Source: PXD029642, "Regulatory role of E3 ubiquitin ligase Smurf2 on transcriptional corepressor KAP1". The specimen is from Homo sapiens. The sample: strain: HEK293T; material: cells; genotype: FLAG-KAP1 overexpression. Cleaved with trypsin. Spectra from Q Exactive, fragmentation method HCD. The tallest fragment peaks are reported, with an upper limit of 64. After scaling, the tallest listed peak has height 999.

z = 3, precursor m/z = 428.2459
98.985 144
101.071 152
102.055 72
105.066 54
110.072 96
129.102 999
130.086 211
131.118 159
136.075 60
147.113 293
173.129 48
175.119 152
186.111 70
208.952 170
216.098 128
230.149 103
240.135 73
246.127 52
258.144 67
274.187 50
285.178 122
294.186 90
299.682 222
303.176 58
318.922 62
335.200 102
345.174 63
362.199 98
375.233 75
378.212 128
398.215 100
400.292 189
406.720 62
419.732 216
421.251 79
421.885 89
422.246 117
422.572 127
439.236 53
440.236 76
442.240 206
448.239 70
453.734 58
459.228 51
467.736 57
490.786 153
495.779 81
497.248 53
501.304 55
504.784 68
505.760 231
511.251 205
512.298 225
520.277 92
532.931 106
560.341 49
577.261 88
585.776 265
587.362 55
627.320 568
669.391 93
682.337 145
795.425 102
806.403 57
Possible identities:
#1 RLGDKH[+15.9949]ATLQK: favoured, 75%
Annotated peaks: 101.071 imm(Q), 110.072 imm(H), 129.102 y1-H2O, 130.086 y1-NH3, 147.113 y1, 258.144 y2-NH3, 362.199 b6++, 421.251 y7++, 422.246 parent-H2O+++, 422.572 parent-NH3+++, 439.236 b8-H2O++, 442.240 b4, 448.239 b8++, 495.779 b9-H2O++, 504.784 b9++, 560.341 y5